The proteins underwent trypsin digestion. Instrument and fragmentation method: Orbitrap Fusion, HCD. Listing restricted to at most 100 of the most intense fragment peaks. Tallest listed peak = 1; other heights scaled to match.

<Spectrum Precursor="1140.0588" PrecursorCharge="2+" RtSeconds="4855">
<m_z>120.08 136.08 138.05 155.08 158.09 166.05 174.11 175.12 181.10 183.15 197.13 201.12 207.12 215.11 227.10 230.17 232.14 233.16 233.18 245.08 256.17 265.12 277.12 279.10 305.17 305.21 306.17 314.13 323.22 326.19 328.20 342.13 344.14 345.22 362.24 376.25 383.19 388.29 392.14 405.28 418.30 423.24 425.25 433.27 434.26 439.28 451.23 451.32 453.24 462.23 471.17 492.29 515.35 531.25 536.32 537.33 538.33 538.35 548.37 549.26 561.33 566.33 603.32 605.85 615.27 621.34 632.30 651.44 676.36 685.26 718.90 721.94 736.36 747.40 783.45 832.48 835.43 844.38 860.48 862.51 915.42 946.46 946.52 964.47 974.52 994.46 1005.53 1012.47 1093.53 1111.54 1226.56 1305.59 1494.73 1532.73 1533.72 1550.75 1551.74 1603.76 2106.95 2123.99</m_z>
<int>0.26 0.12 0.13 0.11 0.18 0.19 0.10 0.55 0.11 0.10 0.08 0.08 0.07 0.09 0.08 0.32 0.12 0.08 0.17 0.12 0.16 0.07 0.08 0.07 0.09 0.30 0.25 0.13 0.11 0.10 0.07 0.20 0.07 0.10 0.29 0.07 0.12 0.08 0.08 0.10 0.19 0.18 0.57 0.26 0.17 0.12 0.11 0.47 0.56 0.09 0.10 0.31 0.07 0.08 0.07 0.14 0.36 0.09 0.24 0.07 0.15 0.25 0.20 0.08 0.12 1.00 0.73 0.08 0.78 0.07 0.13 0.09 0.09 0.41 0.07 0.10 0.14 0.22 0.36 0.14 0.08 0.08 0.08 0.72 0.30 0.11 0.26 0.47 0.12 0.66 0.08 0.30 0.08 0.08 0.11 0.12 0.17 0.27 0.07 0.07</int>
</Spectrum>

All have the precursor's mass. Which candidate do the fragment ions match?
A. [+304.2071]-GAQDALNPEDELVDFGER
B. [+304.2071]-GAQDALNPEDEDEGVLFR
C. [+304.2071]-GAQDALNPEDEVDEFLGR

Option C, [+304.2071]-GAQDALNPEDEVDEFLGR.

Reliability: 99%
Explained peaks: 120.08 (F immonium), 158.09 (y1-NH3), 175.12 (y1), 215.11 (y2-NH3), 232.14 (y2), 305.21 (whole tag), 328.20 (y3-NH3), 342.13 (int PED), 344.14 (int DEV), 345.22 (y3), 362.24 (b1), 392.14 (int DEF), 405.28 (a2), 433.27 (b2), 471.17 (int PEDE), 492.29 (y4), 531.25 (y9-H2O^2), 561.33 (b3), 603.32 (y5-H2O), 621.34 (y5), 676.36 (b4), 685.26 (int PEDEVD), 736.36 (y6), 747.40 (b5), 832.48 (a6), 835.43 (y7), 860.48 (b6), 915.42 (y16-NH3^2), 946.46 (y8-H2O), 964.47 (y8), 974.52 (b7), 1305.59 (y11), 1532.73 (y13), 1533.72 (y13+i), 1603.76 (y14)